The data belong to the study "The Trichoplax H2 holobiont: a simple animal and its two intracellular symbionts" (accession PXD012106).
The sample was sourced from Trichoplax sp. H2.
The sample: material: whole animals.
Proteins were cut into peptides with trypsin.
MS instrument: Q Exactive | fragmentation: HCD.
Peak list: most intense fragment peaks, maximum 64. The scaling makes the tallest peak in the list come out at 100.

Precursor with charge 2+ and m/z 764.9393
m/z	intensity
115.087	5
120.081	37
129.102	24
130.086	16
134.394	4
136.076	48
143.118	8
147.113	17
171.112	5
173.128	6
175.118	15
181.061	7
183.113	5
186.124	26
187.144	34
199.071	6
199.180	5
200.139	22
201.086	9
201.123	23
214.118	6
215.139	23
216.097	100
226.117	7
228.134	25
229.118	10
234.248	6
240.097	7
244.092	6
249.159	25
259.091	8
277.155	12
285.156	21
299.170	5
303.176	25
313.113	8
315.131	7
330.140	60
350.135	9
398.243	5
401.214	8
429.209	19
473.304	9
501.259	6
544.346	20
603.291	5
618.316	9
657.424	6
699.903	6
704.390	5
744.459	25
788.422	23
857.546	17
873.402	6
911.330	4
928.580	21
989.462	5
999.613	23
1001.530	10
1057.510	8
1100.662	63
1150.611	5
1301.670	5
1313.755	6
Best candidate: SQNVTAALSIANIVK
Conf.: very strong, 99%
PTMs: none; Theoretical neutral mass: 1527.8621 Da; Explained intensity: 56%; Bonds covered: 11 of 14; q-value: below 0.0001; Observed mass: 1527.864 Da
Peak labels:
115.087	5	?
120.081	37	?
129.102	24	y1-H2O
130.086	16	y1-NH3
134.394	4	?
136.076	48	?
143.118	8	?
147.113	17	y1
171.112	5	?
173.128	6	int. VT-CO
175.118	15	?
181.061	7	?
183.113	5	int. VT-H2O
186.124	26	int. NV-CO
187.144	34	?
199.071	6	b2-NH3
199.180	5	?
200.139	22	int. NI-CO
201.086	9	?
201.123	23	int. VT
214.118	6	int. NV
215.139	23	?
216.097	100	b2
226.117	7	?
228.134	25	int. NI
229.118	10	?
234.248	6	?
240.097	7	?
244.092	6	?
249.159	25	?
259.091	8	?
277.155	12	?
285.156	21	?
299.170	5	int. IAN
303.176	25	?
313.113	8	b3-NH3
315.131	7	?
330.140	60	b3
350.135	9	?
398.243	5	?
401.214	8	a4
429.209	19	b4
473.304	9	y4
501.259	6	?
544.346	20	y5
603.291	5	?
618.316	9	?
657.424	6	y6
699.903	6	?
704.390	5	?
744.459	25	y7
788.422	23	?
857.546	17	y8
873.402	6	?
911.330	4	?
928.580	21	y9
989.462	5	?
999.613	23	y10
1001.530	10	?
1057.510	8	?
1100.662	63	y11
1150.611	5	?
1301.670	5	?
1313.755	6	y13